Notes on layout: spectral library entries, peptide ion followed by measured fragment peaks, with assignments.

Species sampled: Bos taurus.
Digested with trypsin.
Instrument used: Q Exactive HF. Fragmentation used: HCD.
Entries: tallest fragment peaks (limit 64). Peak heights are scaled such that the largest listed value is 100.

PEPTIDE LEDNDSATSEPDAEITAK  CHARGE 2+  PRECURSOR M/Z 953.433
moz=844.445 ab=100 assignment=y(8);
moz=1161.552 ab=49 assignment=y(11);
moz=1060.519 ab=45 assignment=y(10);
moz=1232.595 ab=32 assignment=y(12);
moz=303.973 ab=31;
moz=1083.578 ab=26;
moz=973.488 ab=25 assignment=y(9);
moz=587.228 ab=20 assignment=b(5);
moz=982.531 ab=19;
moz=319.197 ab=19 assignment=y(3);
moz=925.517 ab=18;
moz=1320.640 ab=18 assignment=y(13) isotope;
moz=1319.643 ab=17 assignment=y(13);
moz=243.134 ab=15 assignment=b(2);
moz=432.283 ab=14 assignment=y(4);
moz=689.544 ab=13;
moz=215.139 ab=13 assignment=a(2);
moz=615.347 ab=12 assignment=y(6)-NH3;
moz=1044.416 ab=12 assignment=b(10)-H2O;
moz=474.150 ab=11;
moz=944.908 ab=11 assignment=precursor-NH3²⁺;
moz=526.245 ab=10;
moz=147.111 ab=10 assignment=y(1);
moz=410.369 ab=9;
moz=421.547 ab=9;
moz=1157.081 ab=9;
moz=1163.587 ab=9;
moz=238.009 ab=9;
moz=657.236 ab=9 assignment=b(6)-NH3;
moz=793.663 ab=9;
moz=360.940 ab=8;
moz=774.712 ab=8;
moz=1417.617 ab=8 assignment=y(14)-NH3;
moz=445.252 ab=8;
moz=472.196 ab=8 assignment=b(4);
moz=439.341 ab=8;
moz=162.952 ab=7
Chance of being right: 0.99

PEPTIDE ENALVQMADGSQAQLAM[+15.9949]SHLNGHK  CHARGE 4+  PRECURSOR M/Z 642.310
moz=603.301 ab=100;
moz=767.368 ab=35;
moz=967.483 ab=29;
moz=666.322 ab=15;
moz=215.139 ab=13;
moz=319.139 ab=12;
moz=608.298 ab=12;
moz=855.409 ab=12 assignment=y(16)²⁺;
moz=863.423 ab=12;
moz=880.447 ab=11;
moz=841.440 ab=10;
moz=410.201 ab=10 assignment=b(4)-H2O;
moz=227.174 ab=10;
moz=827.900 ab=9;
moz=243.133 ab=9;
moz=304.003 ab=9;
moz=246.181 ab=9;
moz=766.382 ab=9;
moz=228.134 ab=9;
moz=297.119 ab=9 assignment=b(3)-H2O;
moz=891.433 ab=9 assignment=y(17)²⁺ isotope;
moz=428.215 ab=8 assignment=b(4);
moz=527.279 ab=8 assignment=b(5);
moz=655.335 ab=8 assignment=b(6);
moz=147.113 ab=8 assignment=y(1);
moz=634.306 ab=8;
moz=662.331 ab=8 assignment=y(12)²⁺ isotope;
moz=219.115 ab=8;
moz=797.889 ab=7 assignment=y(15)²⁺;
moz=754.366 ab=7;
moz=1055.469 ab=7;
moz=956.444 ab=7 assignment=y(18)²⁺;
moz=200.140 ab=7;
moz=605.277 ab=7;
moz=855.900 ab=7;
moz=661.835 ab=7 assignment=y(12)²⁺;
moz=938.480 ab=7;
moz=315.129 ab=7 assignment=b(3);
moz=199.180 ab=6;
moz=528.789 ab=6;
moz=748.907 ab=6;
moz=769.377 ab=6 assignment=y(14)²⁺;
moz=511.262 ab=6;
moz=890.923 ab=6 assignment=y(17)²⁺;
moz=939.912 ab=6;
moz=789.401 ab=5;
moz=955.448 ab=5;
moz=509.269 ab=5 assignment=b(5)-H2O;
moz=172.072 ab=5;
moz=594.295 ab=5 assignment=y(17)³⁺;
moz=617.796 ab=5 assignment=y(11)-NH3²⁺;
moz=792.401 ab=5 assignment=y(7);
moz=201.122 ab=5;
moz=215.103 ab=5;
moz=171.112 ab=5;
moz=911.424 ab=5;
moz=827.399 ab=5;
moz=1010.477 ab=5 assignment=y(9);
moz=957.431 ab=5;
moz=1037.553 ab=5;
moz=230.113 ab=5;
moz=229.117 ab=4;
moz=562.783 ab=4;
moz=853.388 ab=4
Chance of being right: 0.99

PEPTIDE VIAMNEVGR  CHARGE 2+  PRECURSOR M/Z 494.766
moz=776.370 ab=100 assignment=y(7);
moz=185.165 ab=53 assignment=a(2);
moz=217.717 ab=30;
moz=825.392 ab=29;
moz=719.370 ab=23;
moz=738.364 ab=22;
moz=213.160 ab=21 assignment=b(2);
moz=223.108 ab=21;
moz=705.334 ab=18 assignment=y(6);
moz=491.256 ab=18;
moz=147.113 ab=16;
moz=485.264 ab=15;
moz=574.294 ab=13 assignment=y(5);
moz=213.032 ab=12;
moz=604.336 ab=11;
moz=175.119 ab=9 assignment=y(1);
moz=460.271 ab=9;
moz=199.181 ab=9;
moz=788.432 ab=8;
moz=251.102 ab=8;
moz=284.197 ab=7 assignment=b(3);
moz=471.258 ab=7;
moz=889.447 ab=7 assignment=y(8);
moz=258.144 ab=7;
moz=276.157 ab=7;
moz=331.207 ab=7 assignment=y(3);
moz=178.087 ab=7;
moz=201.123 ab=6;
moz=550.295 ab=6;
moz=159.076 ab=6;
moz=304.003 ab=6;
moz=157.133 ab=6;
moz=387.190 ab=6;
moz=260.197 ab=6;
moz=235.106 ab=5;
moz=303.967 ab=5;
moz=778.389 ab=5;
moz=143.117 ab=5;
moz=761.382 ab=5;
moz=663.376 ab=5;
moz=183.076 ab=5;
moz=215.140 ab=4;
moz=762.352 ab=4;
moz=623.595 ab=4;
moz=472.270 ab=4;
moz=185.128 ab=4;
moz=221.130 ab=4;
moz=394.182 ab=4;
moz=803.445 ab=4;
moz=173.091 ab=4;
moz=345.226 ab=4;
moz=187.060 ab=4;
moz=169.096 ab=3;
moz=227.174 ab=3;
moz=154.213 ab=3
Chance of being right: 0.99